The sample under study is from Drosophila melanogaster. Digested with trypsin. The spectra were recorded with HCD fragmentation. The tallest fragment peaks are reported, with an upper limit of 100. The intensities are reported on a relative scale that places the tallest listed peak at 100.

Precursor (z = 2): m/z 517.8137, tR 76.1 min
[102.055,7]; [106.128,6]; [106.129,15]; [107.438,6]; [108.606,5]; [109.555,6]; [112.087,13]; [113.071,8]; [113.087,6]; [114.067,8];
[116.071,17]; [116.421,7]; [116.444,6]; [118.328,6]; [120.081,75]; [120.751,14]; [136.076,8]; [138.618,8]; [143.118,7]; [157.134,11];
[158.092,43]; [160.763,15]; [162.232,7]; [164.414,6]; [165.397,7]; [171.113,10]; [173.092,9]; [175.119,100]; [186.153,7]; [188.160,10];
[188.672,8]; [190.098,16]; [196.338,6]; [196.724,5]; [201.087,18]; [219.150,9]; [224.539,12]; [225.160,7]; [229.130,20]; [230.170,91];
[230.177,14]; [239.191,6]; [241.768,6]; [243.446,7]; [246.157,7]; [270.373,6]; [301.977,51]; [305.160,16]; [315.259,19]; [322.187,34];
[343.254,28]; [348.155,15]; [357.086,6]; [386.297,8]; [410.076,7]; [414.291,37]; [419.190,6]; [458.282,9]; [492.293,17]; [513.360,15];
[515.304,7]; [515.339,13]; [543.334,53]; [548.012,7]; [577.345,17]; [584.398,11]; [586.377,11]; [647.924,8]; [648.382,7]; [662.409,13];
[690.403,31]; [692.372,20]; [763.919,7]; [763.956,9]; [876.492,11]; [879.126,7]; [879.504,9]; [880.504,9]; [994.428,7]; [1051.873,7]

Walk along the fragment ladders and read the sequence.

The precursor ion at m/z 517.8137 carries charge 2+, so its neutral mass is 1033.613 Da.

y series (read from the C-terminus; start 19.018, water plus a proton):
y1 175.119: +156.101 = R
y2 246.157: +71.038 = A
y4 492.293: +246.136 = possibly F + V
y6 692.372: +200.079 = possibly A + E
Gap from the last y ion to MH+: 342.25 = L/I with the terminal +229.16

b-ion series, N-terminus onward, starting at 1.007 (a proton):
b1 343.254: +342.247 = L/I with the terminal +229.16
b2 414.291: +71.037 = A
b3 543.334: +129.043 = E
b4 690.403: +147.069 = F
Subtracting water and the last b ion from MH+: 326.21 = an unassigned stretch

From b 690.403, y 246.157 and the neutral mass: 99.07 = V

Match: (tmt)-LAEFVAR, calculated mass 1033.612 Da. The mass differences alone cannot distinguish L from I.

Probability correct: 90%
Also possible: (tmt)-LAVAEFR, probability 5%
Fragment annotation, assuming the first:
| m/z | ion |
|---|---|
| 175.119 | y1+ |
| 230.170 | whole tag |
| 120.081 | F immonium |
| 543.334 | b3+ |
| 158.092 | y1-NH3+ |
| 414.291 | b2+ |
| 690.403 | b4+ |
| 343.254 | b1+ |
| 692.372 | y6+ |
| 229.130 | y2-NH3+ |
| 315.259 | a1+ |
| 492.293 | y4+ |
| 348.155 | internal AEF |
| 112.087 | R-NH3 immonium |
| 662.409 | a4+ |
| 515.339 | a3+ |
| 386.297 | a2+ |
| 102.055 | E immonium |
| 246.157 | y2+ |